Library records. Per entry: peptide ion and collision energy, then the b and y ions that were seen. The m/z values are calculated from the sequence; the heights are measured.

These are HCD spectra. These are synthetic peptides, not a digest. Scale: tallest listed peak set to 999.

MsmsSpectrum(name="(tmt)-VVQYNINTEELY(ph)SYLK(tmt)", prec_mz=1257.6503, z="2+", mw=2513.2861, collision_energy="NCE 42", mz_array=[329.239, 376.276, 428.307, 489.360, 556.366, 652.423, 719.429, 739.455, 833.472, 946.556, 982.485, 1060.599, 1095.569, 1161.646, 1290.689, 1419.732, 1532.816], intensity_array=[999, 619, 589, 260, 659, 130, 220, 150, 380, 130, 70, 80, 40, 20, 40, 30, 20], assignment=["b1", "y1", "b2", "y2", "b3", "y3", "b4", "y4", "b5", "b6", "y5", "b7", "y6", "b8", "b9", "b10", "b11"])

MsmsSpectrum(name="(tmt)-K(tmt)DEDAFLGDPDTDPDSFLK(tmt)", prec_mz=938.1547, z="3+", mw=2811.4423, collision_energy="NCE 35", mz_array=[294.218, 351.731, 376.276, 416.252, 468.274, 473.766, 489.360, 509.284, 582.819, 587.428, 636.428, 639.361, 667.871, 682.351, 702.455, 723.460, 725.385, 838.487, 935.540, 939.462, 946.525, 1017.562, 1050.567, 1151.615, 1164.630, 1266.641, 1277.714, 1334.736, 1363.694, 1449.763, 1535.743, 1546.815], intensity_array=[40, 230, 659, 90, 60, 909, 330, 380, 480, 60, 190, 170, 90, 40, 150, 539, 829, 140, 999, 60, 370, 190, 100, 110, 210, 40, 100, 70, 210, 310, 40, 40], assignment=["b1(2+)", "b2(2+)", "y1", "b3(2+)", "y6(2+)", "b4(2+)", "y2", "b5(2+)", "b6(2+)", "b1", "y3", "b7(2+)", "b8(2+)", "y10(2+)", "b2", "y4", "b9(2+)", "y5", "y6", "b13(2+)", "b4", "b5", "y7", "y8", "b6", "y9", "b7", "b8", "y10", "b9", "y12", "b10"])

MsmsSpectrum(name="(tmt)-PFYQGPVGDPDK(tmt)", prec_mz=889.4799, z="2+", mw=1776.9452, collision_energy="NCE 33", mz_array=[376.276, 474.291, 491.303, 588.355, 637.355, 703.382, 760.404, 765.413, 822.435, 956.525, 1013.547, 1018.556, 1075.577, 1141.605, 1190.604, 1304.668, 1402.684], intensity_array=[569, 160, 20, 999, 150, 20, 60, 170, 80, 50, 80, 30, 10, 10, 210, 10, 30], assignment=["y1", "b2", "y2", "y3", "b3", "y4", "y5", "b4", "b5", "y7", "y8", "b7", "b8", "y9", "b9", "y10", "b11"])

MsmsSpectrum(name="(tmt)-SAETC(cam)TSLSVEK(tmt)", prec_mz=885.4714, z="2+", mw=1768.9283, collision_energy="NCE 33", mz_array=[317.202, 376.276, 388.239, 505.318, 517.282, 604.387, 618.330, 691.419, 778.360, 804.503, 879.408, 891.535, 966.440, 992.583, 1079.524, 1152.613, 1166.556, 1253.661, 1265.625, 1382.703, 1394.667, 1453.741], intensity_array=[420, 999, 350, 549, 669, 230, 280, 490, 190, 180, 200, 270, 220, 170, 180, 140, 170, 200, 70, 70, 160, 90], assignment=["b1", "y1", "b2", "y2", "b3", "y3", "b4", "y4", "b5", "y5", "b6", "y6", "b7", "y7", "b8", "y8", "b9", "y9", "b10", "y10", "b11", "y11"])

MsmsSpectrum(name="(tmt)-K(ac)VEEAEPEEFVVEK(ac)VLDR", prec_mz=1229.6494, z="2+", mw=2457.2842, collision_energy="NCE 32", mz_array=[175.119, 290.146, 400.276, 403.230, 499.344, 502.298, 628.387, 656.827, 672.404, 730.361, 757.429, 779.896, 801.446, 828.466, 900.515, 957.509, 999.583, 1054.562, 1146.652, 1183.604, 1275.694, 1312.647, 1404.737, 1459.715, 1501.790, 1558.784, 1630.832, 1657.852, 1701.869, 1786.895, 1830.912], intensity_array=[509, 40, 669, 80, 360, 60, 290, 40, 190, 30, 400, 30, 100, 370, 100, 999, 50, 10, 110, 60, 70, 100, 30, 60, 579, 60, 110, 40, 120, 40, 50], assignment=["y1", "y2", "b1", "y3", "b2", "y4", "b3", "b9(2+)", "y5", "b10(2+)", "b4", "b11(2+)", "y6", "b5", "y7", "b6", "y8", "b7", "y9", "b8", "y10", "b9", "y11", "b10", "y12", "b11", "y13", "b12", "y14", "b13", "y15"])

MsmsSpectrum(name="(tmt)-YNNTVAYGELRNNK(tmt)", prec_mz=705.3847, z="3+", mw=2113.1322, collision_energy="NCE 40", mz_array=[376.276, 380.735, 393.234, 437.277, 490.319, 507.276, 530.309, 604.362, 611.841, 621.319, 647.359, 696.893, 722.367, 747.417, 755.896, 760.463, 804.439, 812.918, 821.435, 861.460, 869.939, 873.547, 892.473, 1055.536, 1059.611, 1112.557, 1222.674, 1241.600, 1293.711, 1354.684, 1392.780, 1493.827, 1607.870], intensity_array=[629, 50, 599, 939, 330, 490, 60, 669, 100, 659, 280, 150, 999, 140, 120, 50, 200, 50, 719, 360, 70, 170, 869, 150, 250, 210, 290, 240, 529, 60, 220, 100, 60], assignment=["y1", "y4(2+)", "b1", "y5(2+)", "y2", "b2", "y7(2+)", "y3", "y8(2+)", "b3", "y9(2+)", "y10(2+)", "b4", "y11(2+)", "b11(2+)", "y4", "y12(2+)", "b12(2+)", "b5", "y13(2+)", "b13(2+)", "y5", "b6", "b7", "y7", "b8", "y8", "b9", "y9", "b10", "y10", "y11", "y12"])

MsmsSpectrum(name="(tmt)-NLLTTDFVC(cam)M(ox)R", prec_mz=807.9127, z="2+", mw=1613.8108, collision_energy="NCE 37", mz_array=[175.119, 322.154, 344.213, 457.297, 482.185, 570.381, 671.429, 728.322, 772.477, 887.504, 1034.572, 1045.444, 1133.640, 1293.671], intensity_array=[360, 10, 999, 749, 10, 549, 230, 70, 90, 779, 260, 20, 140, 30], assignment=["y1", "y2", "b1", "b2", "y3", "b3", "b4", "y5", "b5", "b6", "b7", "y8", "b8", "b9"])

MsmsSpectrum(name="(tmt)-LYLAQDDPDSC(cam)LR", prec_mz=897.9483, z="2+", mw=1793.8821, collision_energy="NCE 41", mz_array=[175.119, 288.203, 343.254, 448.234, 506.318, 535.266, 619.402, 650.293, 690.439, 747.345, 818.497, 862.372, 933.524, 1048.551, 1176.495], intensity_array=[460, 90, 859, 50, 679, 999, 320, 30, 140, 909, 40, 50, 50, 80, 20], assignment=["y1", "y2", "b1", "y3", "b2", "y4", "b3", "y5", "b4", "y6", "b5", "y7", "b6", "b7", "y10"])

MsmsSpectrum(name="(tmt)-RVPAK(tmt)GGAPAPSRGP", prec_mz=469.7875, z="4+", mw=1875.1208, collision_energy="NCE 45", mz_array=[116.071, 173.092, 193.639, 243.174, 257.143, 291.700, 327.218, 329.193, 341.188, 356.574, 375.582, 386.271, 399.261, 416.225, 431.612, 455.291, 513.278, 516.652, 534.358, 562.869, 584.315, 598.387, 646.914, 653.430, 681.368, 696.401, 752.405, 809.426, 866.448], intensity_array=[180, 230, 250, 10, 110, 20, 10, 40, 160, 20, 170, 160, 150, 310, 170, 130, 999, 20, 60, 350, 230, 250, 40, 80, 300, 50, 20, 20, 60], assignment=["y1", "y2", "b1(2+)", "b2(2+)", "y5(2+)", "b3(2+)", "b4(2+)", "y3", "y7(2+)", "b6(3+)", "b7(3+)", "b1", "b8(3+)", "y4", "b9(3+)", "b10(3+)", "y5", "b12(3+)", "b6(2+)", "b7(2+)", "y6", "b8(2+)", "b9(2+)", "b4", "y7", "y13(2+)", "y8", "y9", "y10"])

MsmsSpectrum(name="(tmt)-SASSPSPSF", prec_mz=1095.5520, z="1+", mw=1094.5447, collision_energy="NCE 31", mz_array=[253.118, 317.202, 350.171, 388.239, 437.203, 475.271, 562.303, 621.288, 659.356, 746.388, 779.357, 843.441, 930.473], intensity_array=[30, 150, 360, 250, 60, 490, 999, 60, 30, 689, 20, 20, 140], assignment=["y2", "b1", "y3", "b2", "y4", "b3", "b4", "y6", "b5", "b6", "y8", "b7", "b8"])

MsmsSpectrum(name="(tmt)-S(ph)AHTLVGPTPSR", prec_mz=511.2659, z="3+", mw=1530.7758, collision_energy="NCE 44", mz_array=[175.119, 262.151, 279.156, 303.136, 353.660, 359.204, 397.169, 460.251, 468.206, 557.304, 605.265, 614.326, 679.339, 713.394, 826.478, 927.526], intensity_array=[410, 40, 20, 999, 450, 430, 140, 130, 40, 270, 110, 859, 20, 460, 110, 30], assignment=["y1", "y2", "y5(2+)", "b3(2+)", "b4(2+)", "y3", "b1", "y4", "b2", "y5", "b3", "y6", "b11(2+)", "y7", "y8", "y9"])